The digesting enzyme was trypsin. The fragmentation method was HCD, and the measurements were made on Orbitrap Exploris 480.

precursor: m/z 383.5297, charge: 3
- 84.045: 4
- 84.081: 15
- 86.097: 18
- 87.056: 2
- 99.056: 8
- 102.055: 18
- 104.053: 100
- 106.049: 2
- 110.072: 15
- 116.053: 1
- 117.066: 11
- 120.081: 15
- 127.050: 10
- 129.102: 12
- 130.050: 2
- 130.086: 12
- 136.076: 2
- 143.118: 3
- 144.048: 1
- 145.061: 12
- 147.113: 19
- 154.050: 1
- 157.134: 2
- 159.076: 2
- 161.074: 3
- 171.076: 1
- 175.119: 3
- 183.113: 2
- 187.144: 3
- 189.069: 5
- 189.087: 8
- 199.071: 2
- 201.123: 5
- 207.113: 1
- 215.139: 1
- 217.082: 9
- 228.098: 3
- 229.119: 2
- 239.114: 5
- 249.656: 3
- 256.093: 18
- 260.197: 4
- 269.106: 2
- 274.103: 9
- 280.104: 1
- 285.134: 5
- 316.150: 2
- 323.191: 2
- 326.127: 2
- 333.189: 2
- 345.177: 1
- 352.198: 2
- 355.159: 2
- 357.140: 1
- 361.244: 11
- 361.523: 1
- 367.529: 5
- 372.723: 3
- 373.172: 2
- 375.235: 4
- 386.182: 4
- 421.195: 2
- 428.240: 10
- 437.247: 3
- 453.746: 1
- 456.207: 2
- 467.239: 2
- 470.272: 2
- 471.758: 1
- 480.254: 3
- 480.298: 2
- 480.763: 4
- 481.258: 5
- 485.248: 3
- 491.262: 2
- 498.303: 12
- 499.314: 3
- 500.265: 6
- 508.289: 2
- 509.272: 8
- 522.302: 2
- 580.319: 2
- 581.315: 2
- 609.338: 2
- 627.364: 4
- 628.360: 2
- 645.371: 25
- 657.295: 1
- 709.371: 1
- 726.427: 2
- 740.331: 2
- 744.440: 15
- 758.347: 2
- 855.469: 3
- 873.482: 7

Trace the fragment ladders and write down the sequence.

A neutral mass of 1147.567 Da follows from the precursor at m/z 383.5297 with charge 3+.

y series, C-terminal end first, starting from the mass of water plus a proton (19.018):
y1 147.113: +128.095 = K
y2 260.197: +113.084 = L/I
y3 361.244: +101.047 = T
y4 498.303: +137.059 = H
y5 645.371: +147.068 = F
y6 744.440: +99.069 = V
y7 873.482: +129.042 = E
Remaining mass between the last y ion and MH+: 275.09 = a gap that fits M(+15.99) + Q (order open)

Reading, N- to C-terminus: [275.09]EVFHTLK (unresolved stretches are given as masses). Read L as L or I.

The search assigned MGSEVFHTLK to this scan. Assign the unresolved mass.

275.09 Da is MGS, whose residues add up to 275.094.
Whole peptide: calculated 1147.570 Da, measured 1147.567.

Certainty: very high
Assignments: 147.113 y(1), 260.197 y(2), 361.244 y(3), 498.303 y(4), 249.656 y(4)^2+, 645.371 y(5), 323.191 y(5)^2+, 744.440 y(6), 372.723 y(6)^2+, 873.482 y(7), 437.247 y(7)^2+, 480.763 y(8)^2+, 509.272 y(9)^2+, 189.069 b(2), 129.102 y(1)-H2O, 130.086 y(1)-NH3, 627.364 y(5)-H2O, 726.427 y(6)-H2O, 855.469 y(7)-H2O, 428.240 y(7)-H2O^2+, 471.758 y(8)-H2O^2+, 500.265 y(9)-H2O^2+, 161.074 a(2), 117.066 internal-GS-CO, 127.050 internal-GS-H2O, 145.061 internal-GS, 187.144 internal-TL-CO, 189.087 internal-SE-CO, 199.071 internal-SE-H2O, 201.123 internal-EV-CO, 215.139 internal-TL, 217.082 internal-SE, 229.119 internal-EV, 239.114 internal-HT, 256.093 internal-GSE-H2O, 274.103 internal-GSE, 285.134 internal-FH, 316.150 internal-SEV, 352.198 internal-HTL, 373.172 internal-GSEV, 386.182 internal-FHT, 485.248 internal-VFHT, 84.045 imm. E-H2O, 84.081 imm. K-NH3, 86.097 imm. L/I, 102.055 imm. E, 104.053 imm. M, 110.072 imm. H, 120.081 imm. F